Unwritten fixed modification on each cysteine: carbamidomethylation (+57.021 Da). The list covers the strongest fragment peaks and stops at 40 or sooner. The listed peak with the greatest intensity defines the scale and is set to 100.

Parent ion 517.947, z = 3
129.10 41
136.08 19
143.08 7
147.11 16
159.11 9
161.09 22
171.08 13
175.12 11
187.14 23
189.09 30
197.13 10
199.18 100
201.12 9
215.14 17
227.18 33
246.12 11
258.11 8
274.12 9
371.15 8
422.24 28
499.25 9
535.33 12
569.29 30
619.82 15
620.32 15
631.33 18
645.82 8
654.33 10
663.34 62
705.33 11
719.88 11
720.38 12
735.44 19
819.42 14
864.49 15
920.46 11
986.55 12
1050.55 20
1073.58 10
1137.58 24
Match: ILSTSGEESLIM[Oxidation]KK
Assignment confidence: confident
Calculated mass: 1550.8226 Da
Intensity explained: 76%
Cleavages seen: 10 of 13
From protein: Transcriptional regulator MraZ (mraZ, A0A2M8TW90)
Organism: Prevotella intermedia
Neutral mass: 1550.819 Da
Marked peaks: 147.11 y1+ +K, 422.24 y3+ +M[Oxidation]K, 535.33 y4+ +I, 735.44 y6+ +SL, 864.49 y7+ +E, 1050.55 y9+ +GE, 1137.58 y10+ +S, 569.29 y10++, 619.82 y11++ +T, 663.34 y12++ +S, 719.88 y13++ +L, 227.18 b2+ +IL, 129.10 y1-H2O+, 986.55 y9-CH4SO+, 1073.58 y10-CH4SO+, 631.33 y12-CH4SO++, 654.33 y12-H2O++, 199.18 a2+, 161.09 internal ST-CO, 171.08 internal ST-H2O, 189.09 internal ST, 201.12 internal LS, 620.32 y11++ isotope, 720.38 y13++ isotope

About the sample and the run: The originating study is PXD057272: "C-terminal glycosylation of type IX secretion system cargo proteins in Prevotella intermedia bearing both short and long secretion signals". The sample was obtained from Prevotella intermedia ATCC 25611 = DSM 20706. Conditions of this sample: strain: ATCC 25611; medium: brain-heart infusion and tryptic soy broth with hemin, vitamin K and cysteine; time: 24 h growth. Cleavage enzyme: trypsin. Spectrometer: Orbitrap Fusion Lumos.